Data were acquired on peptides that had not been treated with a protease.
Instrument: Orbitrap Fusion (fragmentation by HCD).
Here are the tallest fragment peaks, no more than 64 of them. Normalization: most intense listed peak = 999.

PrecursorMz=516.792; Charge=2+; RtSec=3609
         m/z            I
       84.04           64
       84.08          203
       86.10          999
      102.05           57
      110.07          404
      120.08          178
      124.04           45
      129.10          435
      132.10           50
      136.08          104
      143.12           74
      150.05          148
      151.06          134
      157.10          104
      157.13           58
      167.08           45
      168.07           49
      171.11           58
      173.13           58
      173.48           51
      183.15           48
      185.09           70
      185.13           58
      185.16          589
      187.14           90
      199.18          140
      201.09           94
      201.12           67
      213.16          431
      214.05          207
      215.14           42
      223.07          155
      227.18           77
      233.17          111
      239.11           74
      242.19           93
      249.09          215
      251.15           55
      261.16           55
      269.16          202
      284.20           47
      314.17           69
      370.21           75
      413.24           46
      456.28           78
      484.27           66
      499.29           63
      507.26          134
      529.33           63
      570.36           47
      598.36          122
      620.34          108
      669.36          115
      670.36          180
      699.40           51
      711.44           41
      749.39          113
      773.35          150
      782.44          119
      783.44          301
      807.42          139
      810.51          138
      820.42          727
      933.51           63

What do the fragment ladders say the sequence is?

With a charge of 2+, the precursor at m/z 516.792 amounts to 1031.569 Da as a neutral molecule.

Take water plus a proton (19.018) as the start and read the y series from the C-terminus:
y2 223.07: +204.05 = a mass that would fit C + T, or G + M(+15.99)
y? 507.26: +284.19 = a mass that would fit K + R
y? 620.34: +113.08 = L/I
y? 749.39: +129.05 = E
y? 820.42: +71.03 = A
y? 933.51: +113.09 = L/I
How far from the last y ion to MH+? 99.07 = V

Reading the b ions from the N-terminus, with a proton (1.007) as the start:
b2 213.16: +212.15 = a mass that would fit L/I + V
b3 284.20: +71.04 = A
b4 413.24: +129.04 = E
b? 711.44: +298.20 = a stretch of undetermined residues
b? 810.51: +99.07 = V
From the final b ion to the whole peptide (MH+ minus water): 204.06 = a mass that would fit C + T, or G + M(+15.99)

Across the two ladders, b 711.44 to the complement of y 507.26: 185.12 = a mass that would fit G + K

What the steps support is VLAEL[gap 185.12]V[gap 204.05]; they leave the rest open. Any L could be I.

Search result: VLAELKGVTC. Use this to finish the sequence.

185.12: KG, 185.116 by calculation
204.05: TC, 204.057 by calculation
The peptide's calculated mass is 1031.569 Da.

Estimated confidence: 0.99
Fragment annotation:
imm(E-H2O): 84.04
imm(K-NH3): 84.08
imm(L/I): 86.10
imm(E): 102.05
a2: 185.16
b2: 213.16
y2: 223.07
b3: 284.20
internal LAE: 314.17
b4: 413.24
b9²⁺: 456.28
y5: 507.26
y6: 620.34
b7: 711.44
y7: 749.39
b8: 810.51
y8: 820.42
y9: 933.51